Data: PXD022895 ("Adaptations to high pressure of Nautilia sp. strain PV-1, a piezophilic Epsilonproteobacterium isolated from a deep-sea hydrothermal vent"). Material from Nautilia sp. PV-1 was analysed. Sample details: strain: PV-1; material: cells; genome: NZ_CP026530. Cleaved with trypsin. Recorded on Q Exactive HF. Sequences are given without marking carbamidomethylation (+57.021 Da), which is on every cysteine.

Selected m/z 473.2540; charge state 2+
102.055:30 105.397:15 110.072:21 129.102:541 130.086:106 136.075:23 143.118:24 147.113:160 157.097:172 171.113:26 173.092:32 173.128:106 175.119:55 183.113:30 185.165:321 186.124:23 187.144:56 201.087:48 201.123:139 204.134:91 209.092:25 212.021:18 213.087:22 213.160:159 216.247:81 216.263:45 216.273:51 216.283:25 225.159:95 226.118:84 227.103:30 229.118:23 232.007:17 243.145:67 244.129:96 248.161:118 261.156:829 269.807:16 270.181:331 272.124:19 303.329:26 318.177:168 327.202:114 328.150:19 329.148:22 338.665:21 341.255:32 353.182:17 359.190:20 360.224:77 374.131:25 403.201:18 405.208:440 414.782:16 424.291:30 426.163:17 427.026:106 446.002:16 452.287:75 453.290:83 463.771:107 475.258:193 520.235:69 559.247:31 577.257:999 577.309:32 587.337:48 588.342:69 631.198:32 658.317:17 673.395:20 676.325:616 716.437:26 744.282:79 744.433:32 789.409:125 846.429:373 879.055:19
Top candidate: VGLVGDSGGGK
Estimated probability: 99%
Modified residues: none; Elemental formula: C39H68N12O15; Precursor error: +0.8 ppm; Explained intensity: 71%; Observed mass: 944.493 Da; Residues whose order the peaks leave open: none
Assigned peaks: 129.102 a(2), 130.086 y(1)-NH3, 143.118 internal-GL-CO, 147.113 y(1), 157.097 b(2), 171.113 internal-GL, 185.165 internal-LV-CO, 186.124 y(2)-H2O, 204.134 y(2), 213.160 internal-LV, 243.145 y(3)-H2O, 244.129 y(3)-NH3, 261.156 y(3), 270.181 b(3), 272.124 internal-VGD, 318.177 y(4), 327.202 internal-GLVG, 338.665 y(8)++, 405.208 y(5), 520.235 y(6), 559.247 y(7)-H2O, 577.257 y(7), 658.317 y(8)-H2O, 676.325 y(8), 789.409 y(9), 846.429 y(10)